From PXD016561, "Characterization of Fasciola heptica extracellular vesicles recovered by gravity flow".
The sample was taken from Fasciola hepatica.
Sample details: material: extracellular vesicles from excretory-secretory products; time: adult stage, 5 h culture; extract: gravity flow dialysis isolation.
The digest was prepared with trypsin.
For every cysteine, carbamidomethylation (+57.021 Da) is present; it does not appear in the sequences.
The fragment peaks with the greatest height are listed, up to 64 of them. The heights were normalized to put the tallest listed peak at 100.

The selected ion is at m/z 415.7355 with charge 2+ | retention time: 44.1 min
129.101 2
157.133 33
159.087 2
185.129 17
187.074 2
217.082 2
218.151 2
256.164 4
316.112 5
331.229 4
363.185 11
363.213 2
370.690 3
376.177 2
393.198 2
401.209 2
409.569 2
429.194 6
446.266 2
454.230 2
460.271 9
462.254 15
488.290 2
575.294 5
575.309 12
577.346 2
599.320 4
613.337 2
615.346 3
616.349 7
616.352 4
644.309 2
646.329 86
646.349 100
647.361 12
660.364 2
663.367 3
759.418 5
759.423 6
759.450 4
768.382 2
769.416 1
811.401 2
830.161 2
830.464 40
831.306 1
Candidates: {"ALADELAK": "near certain, 99%"}
Elemental formula: C36H63N9O13; Matched intensity: 53%; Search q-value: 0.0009; Measured neutral mass: 829.456 Da
Ion assignments:
646.349 → y6+
830.464 → p+
157.133 → a2+
185.129 → b2+
575.309 → y5+
460.271 → y4+
759.423 → y7+
316.112 → int(ADE)
256.164 → b3+
331.229 → y3+
129.101 → y1-H2O+
218.151 → y2+